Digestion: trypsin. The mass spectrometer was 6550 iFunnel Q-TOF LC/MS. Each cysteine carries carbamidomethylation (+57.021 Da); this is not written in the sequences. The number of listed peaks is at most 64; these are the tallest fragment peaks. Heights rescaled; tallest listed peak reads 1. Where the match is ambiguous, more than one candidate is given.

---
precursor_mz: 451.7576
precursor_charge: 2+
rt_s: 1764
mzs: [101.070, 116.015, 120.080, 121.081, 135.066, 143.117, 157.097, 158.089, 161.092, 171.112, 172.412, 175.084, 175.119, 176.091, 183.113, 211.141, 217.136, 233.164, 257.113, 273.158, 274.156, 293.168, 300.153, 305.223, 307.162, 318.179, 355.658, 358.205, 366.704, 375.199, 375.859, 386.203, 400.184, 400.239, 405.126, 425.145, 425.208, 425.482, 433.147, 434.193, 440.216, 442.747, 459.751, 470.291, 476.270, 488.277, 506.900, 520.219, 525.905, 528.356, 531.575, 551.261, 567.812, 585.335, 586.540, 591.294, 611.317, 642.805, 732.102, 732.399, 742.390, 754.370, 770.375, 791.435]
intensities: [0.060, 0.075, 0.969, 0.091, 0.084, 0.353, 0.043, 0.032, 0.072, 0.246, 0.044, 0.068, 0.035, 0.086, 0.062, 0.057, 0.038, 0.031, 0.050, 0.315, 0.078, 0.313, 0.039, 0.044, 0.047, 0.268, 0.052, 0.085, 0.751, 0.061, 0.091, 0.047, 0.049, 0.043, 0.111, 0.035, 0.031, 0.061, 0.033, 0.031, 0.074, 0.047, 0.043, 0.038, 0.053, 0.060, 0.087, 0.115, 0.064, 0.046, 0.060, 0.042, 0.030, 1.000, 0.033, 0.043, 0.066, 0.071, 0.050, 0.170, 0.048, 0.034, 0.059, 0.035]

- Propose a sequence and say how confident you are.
  GIFPLAER
Probability correct: 98%
Other possibilities: -

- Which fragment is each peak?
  {"120.08": "immonium F", "143.12": "a2", "171.11": "b2", "175.12": "y1", "211.14": "int PL", "293.17": "y5²⁺", "318.18": "b3", "366.70": "y6²⁺", "375.20": "y3", "442.75": "p-H2O²⁺", "488.28": "y4", "585.34": "y5", "732.40": "y6"}

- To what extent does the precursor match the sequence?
  Calculated m/z: 451.7584; error: -1.7 ppm.

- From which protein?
  Cytochrome P450 2C9 (CYP2C9, P11712), residues 98 to 105.

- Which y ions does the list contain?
  y1, y3, y4, y5 and y6.